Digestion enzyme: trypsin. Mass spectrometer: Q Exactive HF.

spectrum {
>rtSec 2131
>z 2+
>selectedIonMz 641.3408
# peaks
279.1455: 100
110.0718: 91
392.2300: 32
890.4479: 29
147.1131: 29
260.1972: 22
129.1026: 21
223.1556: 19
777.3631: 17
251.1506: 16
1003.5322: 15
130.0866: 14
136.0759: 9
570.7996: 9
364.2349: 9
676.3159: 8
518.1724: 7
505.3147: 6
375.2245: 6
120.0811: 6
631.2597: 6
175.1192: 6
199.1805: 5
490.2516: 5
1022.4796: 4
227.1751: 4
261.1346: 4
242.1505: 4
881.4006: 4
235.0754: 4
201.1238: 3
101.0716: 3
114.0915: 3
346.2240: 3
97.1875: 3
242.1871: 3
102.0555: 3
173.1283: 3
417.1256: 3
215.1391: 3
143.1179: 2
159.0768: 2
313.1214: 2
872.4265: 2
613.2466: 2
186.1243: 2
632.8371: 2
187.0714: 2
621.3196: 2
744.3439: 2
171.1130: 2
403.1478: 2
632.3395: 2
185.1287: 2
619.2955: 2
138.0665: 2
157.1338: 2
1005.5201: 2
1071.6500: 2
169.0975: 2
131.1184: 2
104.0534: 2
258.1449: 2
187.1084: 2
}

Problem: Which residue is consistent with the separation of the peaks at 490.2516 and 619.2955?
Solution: Between the peaks lies a gap of 129.0439, matching glutamate (E), for which the residue mass is 129.0426.

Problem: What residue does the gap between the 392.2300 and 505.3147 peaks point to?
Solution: A residue mass of 113.0841, that of leucine or isoleucine (L/I), matches the observed gap of 113.0847.

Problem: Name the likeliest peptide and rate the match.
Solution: [+42.0106]-VHIITGEDDLK [99%]

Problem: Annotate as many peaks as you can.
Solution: 279.15 is b2, 110.07 is H immonium, 392.23 is b3, 890.45 is y8, 147.11 is y1, 260.20 is y2, 129.10 is y1-H2O, 777.36 is y7, 251.15 is a2, 1003.53 is y9, 130.09 is y1-NH3, 570.80 is y10++, 364.23 is a3, 676.32 is y6, 505.31 is b4, 375.22 is y3, 199.18 is int(II-CO), 490.25 is y4, 1022.48 is b9, 227.18 is int(II), 261.13 is b2-H2O, 114.09 is a1, 242.19 is y2-H2O, 102.06 is E immonium, 417.13 is int(GEDD), 215.14 is int(IT), 159.08 is int(TG), 632.84 is p-H2O++ isotope, 187.07 is int(GE), 403.15 is int(TGED), 632.34 is p-H2O++, 619.30 is y5

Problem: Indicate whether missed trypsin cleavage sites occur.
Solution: The peptide contains none.

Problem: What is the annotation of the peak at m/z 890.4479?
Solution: The annotation at m/z 890.4479 is y8, which stands for the last 8 residues (ITGEDDLK), charge 1+.

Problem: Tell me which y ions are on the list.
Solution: y1, y2, y3, y4, y5, y6, y7, y8, y9 and y10.